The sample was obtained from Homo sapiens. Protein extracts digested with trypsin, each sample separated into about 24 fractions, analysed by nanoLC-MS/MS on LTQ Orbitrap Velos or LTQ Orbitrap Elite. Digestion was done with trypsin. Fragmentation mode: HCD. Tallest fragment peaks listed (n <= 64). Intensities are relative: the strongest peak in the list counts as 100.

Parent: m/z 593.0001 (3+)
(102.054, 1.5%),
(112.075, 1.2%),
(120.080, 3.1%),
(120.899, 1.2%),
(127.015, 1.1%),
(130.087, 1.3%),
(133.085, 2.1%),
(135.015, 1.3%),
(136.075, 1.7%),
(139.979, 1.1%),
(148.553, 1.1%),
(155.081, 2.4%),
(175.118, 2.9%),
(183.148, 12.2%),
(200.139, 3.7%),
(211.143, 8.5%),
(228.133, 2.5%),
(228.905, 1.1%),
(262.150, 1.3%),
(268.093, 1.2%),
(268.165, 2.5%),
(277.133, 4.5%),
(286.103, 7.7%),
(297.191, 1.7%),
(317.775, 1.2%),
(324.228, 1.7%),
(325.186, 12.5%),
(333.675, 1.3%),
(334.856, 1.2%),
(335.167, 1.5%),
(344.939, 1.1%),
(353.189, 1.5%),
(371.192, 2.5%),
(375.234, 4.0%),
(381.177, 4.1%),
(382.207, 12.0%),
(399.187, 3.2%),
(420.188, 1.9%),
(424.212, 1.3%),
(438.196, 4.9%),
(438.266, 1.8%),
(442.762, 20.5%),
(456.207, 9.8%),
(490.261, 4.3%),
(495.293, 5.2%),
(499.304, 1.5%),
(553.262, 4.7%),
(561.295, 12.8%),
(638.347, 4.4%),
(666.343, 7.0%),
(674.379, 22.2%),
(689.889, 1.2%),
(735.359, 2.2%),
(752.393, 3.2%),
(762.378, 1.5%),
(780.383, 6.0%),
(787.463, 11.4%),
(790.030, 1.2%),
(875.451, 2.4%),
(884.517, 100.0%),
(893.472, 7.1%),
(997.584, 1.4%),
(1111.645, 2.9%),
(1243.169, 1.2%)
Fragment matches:
* 175.12 = y1 +R
* 375.23 = y3 +VT
* 490.26 = y4 +D
* 561.30 = y5 +A
* 674.38 = y6 +L
* 787.46 = y7 +L
* 884.52 = y8 +P
* 442.76 = y8++
* 499.30 = y9++ +I
* 1111.65 = y10 +N
* 286.10 = b3 +[Acetyl]-EGG
* 399.19 = b4 +L
* 456.21 = b5 +G
* 553.26 = b6 +P
* 666.34 = b7 +L
* 780.38 = b8 +N
* 893.47 = b9 +I
* 268.09 = b3-H2O
* 381.18 = b4-H2O
* 438.20 = b5-H2O
* 762.38 = b8-H2O
* 875.45 = b9-H2O
* 371.19 = a4
* 638.35 = a7
* 752.39 = a8
* 155.08 = int GP
* 183.15 = int PL-CO
* 200.14 = int LN-CO
* 211.14 = int PL
* 228.13 = int LN
* 268.17 = int LGP
* 324.23 = int IPL
* 325.19 = int PLN
* 382.21 = int GPLN
* 438.27 = int PLNI
* 102.05 = immonium E
Match: [Acetyl]-EGGLGPLNIPLLADVTR (99%)
Modified residues: acetylation on the N-terminus | Calculated monoisotopic mass: 1775.9781 Da | Share of listed intensity explained: 87% | Protein: Peroxiredoxin-2 (PRDX2, P32119) | Location: 93-109 | Organism: Homo sapiens | Neutral mass: 1775.978 Da | Residues the ladder does not order: E1-G3, V15-T16